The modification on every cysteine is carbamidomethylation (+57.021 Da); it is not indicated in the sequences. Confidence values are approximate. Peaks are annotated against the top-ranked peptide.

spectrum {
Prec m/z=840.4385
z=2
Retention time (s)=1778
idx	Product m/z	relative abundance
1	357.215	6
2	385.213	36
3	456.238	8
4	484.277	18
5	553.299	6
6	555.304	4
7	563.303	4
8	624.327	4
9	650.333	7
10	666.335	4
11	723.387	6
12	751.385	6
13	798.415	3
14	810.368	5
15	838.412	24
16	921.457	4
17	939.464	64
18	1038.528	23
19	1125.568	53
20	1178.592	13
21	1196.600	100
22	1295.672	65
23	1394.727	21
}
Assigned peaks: 357.215 -> a4 | 385.213 -> b4 | 484.277 -> b5 | 555.304 -> b6 | 563.303 -> y5 | 624.327 -> b7-H2O | 650.333 -> y6 | 751.385 -> y7 | 838.412 -> y8 | 921.457 -> y9-H2O | 939.464 -> y9 | 1038.528 -> y10 | 1125.568 -> y11 | 1178.592 -> y12-H2O | 1196.600 -> y12 | 1295.672 -> y13 | 1394.727 -> y14
First choice: DAVVVASVTSTSTVESK [confident]
Precursor mass error: -0.0 ppm | Explained intensity: 94% | Backbone bonds with an ion: 10 of 16 | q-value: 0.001 | Cleavage: one end was not made by the enzyme

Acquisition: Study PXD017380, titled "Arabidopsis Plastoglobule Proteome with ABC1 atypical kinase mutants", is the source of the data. Organism of origin: Arabidopsis thaliana. The protease used was trypsin. Acquisition instrument: Q Exactive.